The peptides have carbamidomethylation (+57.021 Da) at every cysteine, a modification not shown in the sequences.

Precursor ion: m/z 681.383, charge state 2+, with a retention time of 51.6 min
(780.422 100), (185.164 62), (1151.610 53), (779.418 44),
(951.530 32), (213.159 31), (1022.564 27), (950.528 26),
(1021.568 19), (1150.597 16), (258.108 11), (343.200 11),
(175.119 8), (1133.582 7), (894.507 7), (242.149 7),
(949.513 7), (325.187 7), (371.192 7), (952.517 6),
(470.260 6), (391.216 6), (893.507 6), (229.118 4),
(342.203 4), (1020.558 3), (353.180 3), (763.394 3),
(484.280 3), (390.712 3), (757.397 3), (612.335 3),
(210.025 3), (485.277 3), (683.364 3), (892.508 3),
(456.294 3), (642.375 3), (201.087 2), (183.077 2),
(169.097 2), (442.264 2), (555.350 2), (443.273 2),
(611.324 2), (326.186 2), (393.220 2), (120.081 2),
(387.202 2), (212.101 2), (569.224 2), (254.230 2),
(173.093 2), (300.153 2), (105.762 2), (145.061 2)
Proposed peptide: LVEAGLPAFAAFR, 99%
Cleavages seen: 8 of 12
Source protein: 3-amino-5-hydroxybenzoate synthase (rifK, O52552)
Protein's organism: Amycolatopsis mediterranei
Neutral mass: 1360.751 Da
Residues the ladder does not order: L1-V2, P7-A8, F9-A10, A11-F12
Ion assignments: 185.16 = a2; 779.42 = y7; 951.53 = b10-H2O; 213.16 = b2; 1022.56 = b11-H2O; 258.11 = int. EAG; 175.12 = y1; 242.15 = int. AGL; 949.51 = y9; 371.19 = int. EAGL; 470.26 = b5; 342.20 = b3; 1020.56 = y10; 892.51 = y8; 442.26 = a5; 611.32 = y5; 393.22 = y3; 120.08 = imm(F); 387.20 = int. PAFA; 300.15 = int. VEA

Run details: Organism: Amycolatopsis mediterranei S699. The sample: material: cells. enzyme=trypsin. The spectra were recorded on Q Exactive.